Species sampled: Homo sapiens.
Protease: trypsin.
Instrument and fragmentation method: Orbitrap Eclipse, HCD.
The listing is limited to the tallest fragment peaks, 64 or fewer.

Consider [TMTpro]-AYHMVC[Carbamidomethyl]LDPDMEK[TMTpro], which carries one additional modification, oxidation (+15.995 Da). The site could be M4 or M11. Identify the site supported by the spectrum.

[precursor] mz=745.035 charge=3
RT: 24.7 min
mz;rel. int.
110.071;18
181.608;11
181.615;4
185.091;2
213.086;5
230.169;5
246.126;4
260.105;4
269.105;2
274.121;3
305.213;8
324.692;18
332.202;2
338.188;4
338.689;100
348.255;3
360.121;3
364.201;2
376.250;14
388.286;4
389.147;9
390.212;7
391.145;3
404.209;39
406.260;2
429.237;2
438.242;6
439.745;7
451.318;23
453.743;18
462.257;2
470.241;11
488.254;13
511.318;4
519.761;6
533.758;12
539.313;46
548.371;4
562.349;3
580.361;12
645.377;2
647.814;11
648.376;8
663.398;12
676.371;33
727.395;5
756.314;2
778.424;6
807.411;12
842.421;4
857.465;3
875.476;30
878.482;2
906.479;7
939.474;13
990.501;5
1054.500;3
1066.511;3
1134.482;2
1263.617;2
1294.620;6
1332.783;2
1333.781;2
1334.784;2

[TMTpro]-AYHMVC[Carbamidomethyl]LDPDM[Oxidation]EK[TMTpro], modified at M11. For b4++ at 404.209, b5++ at 453.743 and y5 at 939.474, M11 gives a match and placement on M4 gives none.

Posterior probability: 0.99
Labelled peaks: {"110.071": "Imm-H", "185.091": "internal DP-CO", "213.086": "internal DP", "246.126": "internal C[Carbamidomethyl]L-CO", "260.105": "internal VC[Carbamidomethyl]", "269.105": "internal HM", "274.121": "internal C[Carbamidomethyl]L", "305.213": "cleaved tag", "332.202": "y3-CH4SO++", "338.689": "b3++", "348.255": "a1", "360.121": "internal PDM[Oxidation]", "364.201": "y3++", "376.250": "b1", "389.147": "internal C[Carbamidomethyl]LD", "391.145": "internal MVC[Carbamidomethyl]", "404.209": "b4++", "438.242": "y5-CH4SO++", "451.318": "y1", "453.743": "b5++", "470.241": "y5++", "511.318": "a2", "533.758": "b6++", "539.313": "b2", "562.349": "y2-H2O", "580.361": "y2", "647.814": "b8++", "648.376": "a3", "663.398": "y3-CH4SO", "676.371": "b3", "727.395": "y3", "778.424": "y4-CH4SO", "807.411": "b4", "842.421": "y4", "875.476": "y5-CH4SO", "878.482": "a5", "906.479": "b5", "939.474": "y5", "990.501": "y6-CH4SO", "1054.500": "y6", "1066.511": "b6", "1263.617": "y8-CH4SO", "1294.620": "b8"}